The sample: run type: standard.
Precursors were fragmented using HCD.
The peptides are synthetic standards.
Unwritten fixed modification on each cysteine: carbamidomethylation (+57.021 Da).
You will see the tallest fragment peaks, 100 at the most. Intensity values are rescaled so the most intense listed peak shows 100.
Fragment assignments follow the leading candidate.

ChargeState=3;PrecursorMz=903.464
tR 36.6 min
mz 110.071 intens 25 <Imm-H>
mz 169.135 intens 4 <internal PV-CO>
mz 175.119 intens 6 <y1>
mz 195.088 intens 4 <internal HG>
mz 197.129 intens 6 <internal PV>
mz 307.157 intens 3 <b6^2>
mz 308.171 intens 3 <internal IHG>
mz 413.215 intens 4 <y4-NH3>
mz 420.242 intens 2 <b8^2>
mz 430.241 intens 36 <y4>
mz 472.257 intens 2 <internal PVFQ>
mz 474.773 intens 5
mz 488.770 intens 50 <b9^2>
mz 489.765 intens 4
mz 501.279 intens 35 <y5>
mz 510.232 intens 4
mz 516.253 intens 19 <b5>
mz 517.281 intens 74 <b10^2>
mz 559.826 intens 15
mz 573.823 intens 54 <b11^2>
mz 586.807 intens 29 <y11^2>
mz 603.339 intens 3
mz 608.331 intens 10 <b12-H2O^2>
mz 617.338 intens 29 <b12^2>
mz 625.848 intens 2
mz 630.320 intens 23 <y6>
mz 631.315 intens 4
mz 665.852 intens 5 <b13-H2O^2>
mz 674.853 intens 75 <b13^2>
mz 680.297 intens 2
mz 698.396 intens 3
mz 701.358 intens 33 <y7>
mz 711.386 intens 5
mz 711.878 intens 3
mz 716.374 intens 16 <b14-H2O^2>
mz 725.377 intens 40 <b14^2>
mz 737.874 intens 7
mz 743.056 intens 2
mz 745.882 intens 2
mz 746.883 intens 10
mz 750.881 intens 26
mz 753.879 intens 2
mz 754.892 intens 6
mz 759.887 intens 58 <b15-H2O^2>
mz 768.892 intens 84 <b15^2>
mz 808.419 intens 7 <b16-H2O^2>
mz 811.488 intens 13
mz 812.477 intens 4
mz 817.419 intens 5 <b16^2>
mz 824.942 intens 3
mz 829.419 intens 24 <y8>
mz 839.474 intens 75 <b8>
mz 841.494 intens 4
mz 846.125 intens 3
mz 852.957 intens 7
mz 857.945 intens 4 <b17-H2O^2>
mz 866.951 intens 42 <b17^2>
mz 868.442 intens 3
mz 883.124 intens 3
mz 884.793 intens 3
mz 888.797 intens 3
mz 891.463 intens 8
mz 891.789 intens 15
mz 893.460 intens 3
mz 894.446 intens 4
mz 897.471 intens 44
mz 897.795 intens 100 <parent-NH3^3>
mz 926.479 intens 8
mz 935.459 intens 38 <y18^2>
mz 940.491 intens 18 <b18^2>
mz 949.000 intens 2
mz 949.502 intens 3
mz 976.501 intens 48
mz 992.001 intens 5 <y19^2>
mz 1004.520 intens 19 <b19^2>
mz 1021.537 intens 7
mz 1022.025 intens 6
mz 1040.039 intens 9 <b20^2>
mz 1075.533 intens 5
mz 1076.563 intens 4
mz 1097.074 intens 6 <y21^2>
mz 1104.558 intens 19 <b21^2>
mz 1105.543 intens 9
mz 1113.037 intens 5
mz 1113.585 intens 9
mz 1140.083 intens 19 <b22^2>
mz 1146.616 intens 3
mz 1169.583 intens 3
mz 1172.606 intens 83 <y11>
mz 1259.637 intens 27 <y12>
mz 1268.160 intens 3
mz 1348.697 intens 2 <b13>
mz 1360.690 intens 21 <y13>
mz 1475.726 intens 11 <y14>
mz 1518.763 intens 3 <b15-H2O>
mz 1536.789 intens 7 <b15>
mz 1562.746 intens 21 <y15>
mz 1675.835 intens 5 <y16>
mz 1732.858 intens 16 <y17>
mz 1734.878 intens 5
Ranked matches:
- RSNSAPLIHGLSDTSPVFQAEAPSAR 99%
Modifications: none
Elemental formula: C116H186N36O39
Monoisotopic mass: 2707.3678 Da
Intensity explained: 79%
Bonds covered: 19 of 25
Neutral mass: 2707.370 Da